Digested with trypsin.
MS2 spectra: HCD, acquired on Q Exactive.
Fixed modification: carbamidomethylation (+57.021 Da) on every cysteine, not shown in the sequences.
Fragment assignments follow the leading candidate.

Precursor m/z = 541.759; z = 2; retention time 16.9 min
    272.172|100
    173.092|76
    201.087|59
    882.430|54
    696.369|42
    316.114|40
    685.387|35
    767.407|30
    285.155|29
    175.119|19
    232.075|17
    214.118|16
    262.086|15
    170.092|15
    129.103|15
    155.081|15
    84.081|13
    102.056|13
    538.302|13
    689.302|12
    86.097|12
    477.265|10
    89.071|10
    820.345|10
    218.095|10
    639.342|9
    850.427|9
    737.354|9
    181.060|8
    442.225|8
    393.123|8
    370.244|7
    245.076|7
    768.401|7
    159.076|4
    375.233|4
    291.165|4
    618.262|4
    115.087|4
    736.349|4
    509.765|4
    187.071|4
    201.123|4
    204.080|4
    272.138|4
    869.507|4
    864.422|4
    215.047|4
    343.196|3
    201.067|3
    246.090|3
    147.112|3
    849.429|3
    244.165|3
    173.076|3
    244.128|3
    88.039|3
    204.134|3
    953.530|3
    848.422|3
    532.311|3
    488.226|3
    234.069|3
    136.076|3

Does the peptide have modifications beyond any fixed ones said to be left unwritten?
No, none.

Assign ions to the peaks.
173.092  a2
201.087  b2
882.430  y8
696.369  y6
316.114  b3
767.407  y7
175.119  y1
102.056  imm(E)
538.302  y4
639.342  y5
245.076  int. ED
159.076  int. GT
375.233  y3
187.071  int. DA
201.123  int. TV
864.422  y8-18
88.039  imm(D)
136.076  imm(Y)

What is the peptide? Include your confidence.
AEDAGTYTVR
P(correct): 0.99

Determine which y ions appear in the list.
y1, y3, y4, y5, y6, y7 and y8.

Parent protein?
Titin (PSYICH_LOCUS13344, A0A9P0D1M7), residues 797 to 806.

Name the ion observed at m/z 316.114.
m/z 316.114 is b3: the first 3 residues (AED), charge 1+.